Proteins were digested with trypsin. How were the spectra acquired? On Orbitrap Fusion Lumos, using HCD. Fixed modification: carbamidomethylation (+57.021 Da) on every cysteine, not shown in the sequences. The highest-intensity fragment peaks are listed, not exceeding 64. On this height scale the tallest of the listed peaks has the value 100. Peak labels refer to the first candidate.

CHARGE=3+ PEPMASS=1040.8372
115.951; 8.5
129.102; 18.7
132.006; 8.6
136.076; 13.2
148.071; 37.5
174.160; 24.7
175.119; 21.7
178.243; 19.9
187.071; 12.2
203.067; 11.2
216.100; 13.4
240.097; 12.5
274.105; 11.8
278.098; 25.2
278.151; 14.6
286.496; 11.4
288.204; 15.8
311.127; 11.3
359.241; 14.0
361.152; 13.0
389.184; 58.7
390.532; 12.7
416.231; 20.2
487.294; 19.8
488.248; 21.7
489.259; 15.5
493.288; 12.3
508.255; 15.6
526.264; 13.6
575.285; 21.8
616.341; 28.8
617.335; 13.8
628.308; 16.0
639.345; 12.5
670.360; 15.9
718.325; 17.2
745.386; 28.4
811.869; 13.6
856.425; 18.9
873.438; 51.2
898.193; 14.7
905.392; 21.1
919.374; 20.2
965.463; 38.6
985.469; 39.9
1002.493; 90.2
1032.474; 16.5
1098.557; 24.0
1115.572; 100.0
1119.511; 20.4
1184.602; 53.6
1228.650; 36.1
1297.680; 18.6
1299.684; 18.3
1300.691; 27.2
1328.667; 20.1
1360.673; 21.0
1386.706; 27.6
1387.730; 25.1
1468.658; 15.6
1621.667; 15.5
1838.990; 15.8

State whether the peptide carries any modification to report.
Yes. Modification entry: oxidation on M10.

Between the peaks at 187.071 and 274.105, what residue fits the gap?
The observed gap, 87.034, agrees with the residue mass of serine (S), 87.032.

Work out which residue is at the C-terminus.
R, arginine.

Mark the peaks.
175.119 = y1 +R, 288.204 = y2 +I, 359.241 = y3 +A, 487.294 = y4 +Q, 616.341 = y5 +E, 745.386 = y6 +E, 873.438 = y7 +Q, 1002.493 = y8 +E, 1115.572 = y9 +L, 1228.650 = y10 +I, 1299.684 = y11 +A, 1386.706 = y12 +S, 187.071 = b2 +GE, 274.105 = b3 +S, 856.425 = y7-NH3, 985.469 = y8-NH3, 1098.557 = y9-NH3, 1300.691 = y11 iso1

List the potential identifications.
GESQTSLEIM(+15.99)REEDISAILEQEEQAIR
ID confidence: confident, 99%

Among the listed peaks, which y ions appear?
y1, y2, y3, y4, y5, y6, y7, y8, y9, y10, y11 and y12.